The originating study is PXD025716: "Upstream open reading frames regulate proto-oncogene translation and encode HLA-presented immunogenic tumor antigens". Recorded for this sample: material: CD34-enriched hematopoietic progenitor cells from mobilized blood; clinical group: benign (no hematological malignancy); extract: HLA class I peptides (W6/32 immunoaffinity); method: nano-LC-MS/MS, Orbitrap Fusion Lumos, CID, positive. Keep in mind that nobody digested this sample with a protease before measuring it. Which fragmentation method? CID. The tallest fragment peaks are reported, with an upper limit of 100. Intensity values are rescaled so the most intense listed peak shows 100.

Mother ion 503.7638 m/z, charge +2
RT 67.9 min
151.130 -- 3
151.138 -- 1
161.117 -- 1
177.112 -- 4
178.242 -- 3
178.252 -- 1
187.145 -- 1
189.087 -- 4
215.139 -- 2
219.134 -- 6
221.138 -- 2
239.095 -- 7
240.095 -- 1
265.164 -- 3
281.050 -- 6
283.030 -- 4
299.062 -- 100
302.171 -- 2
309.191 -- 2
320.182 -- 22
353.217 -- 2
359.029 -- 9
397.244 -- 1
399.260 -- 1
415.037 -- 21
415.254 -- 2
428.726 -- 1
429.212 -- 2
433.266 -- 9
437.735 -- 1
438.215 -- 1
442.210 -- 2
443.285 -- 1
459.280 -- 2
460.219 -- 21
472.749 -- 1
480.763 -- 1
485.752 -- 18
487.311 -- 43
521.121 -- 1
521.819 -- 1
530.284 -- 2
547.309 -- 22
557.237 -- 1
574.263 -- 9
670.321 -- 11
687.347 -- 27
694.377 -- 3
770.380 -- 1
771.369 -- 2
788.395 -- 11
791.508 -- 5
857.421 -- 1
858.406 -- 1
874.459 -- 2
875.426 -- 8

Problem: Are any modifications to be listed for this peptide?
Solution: No, nothing to report.

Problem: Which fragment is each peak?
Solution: 687.347 b7 | 547.309 y5 | 320.182 y3 | 460.219 b5 | 670.321 b7-NH3 | 788.395 b8 | 574.263 b6 | 433.266 y4 | 875.426 b9 | 219.134 y2 | 694.377 y6 | 415.254 y4-H2O | 771.369 b8-NH3 | 442.210 b5-H2O | 530.284 y5-NH3 | 302.171 y3-H2O | 858.406 b9-NH3 | 857.421 b9-H2O | 557.237 b6-NH3 | 770.380 b8-H2O

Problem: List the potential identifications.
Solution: GPSAFNITSL (0.99)

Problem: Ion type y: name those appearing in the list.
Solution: y2, y3, y4, y5 and y6.

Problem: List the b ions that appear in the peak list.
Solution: b5, b6, b7, b8 and b9.

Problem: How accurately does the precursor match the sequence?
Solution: Since the calculated m/z is 503.7638, the error works out to -0.1 ppm.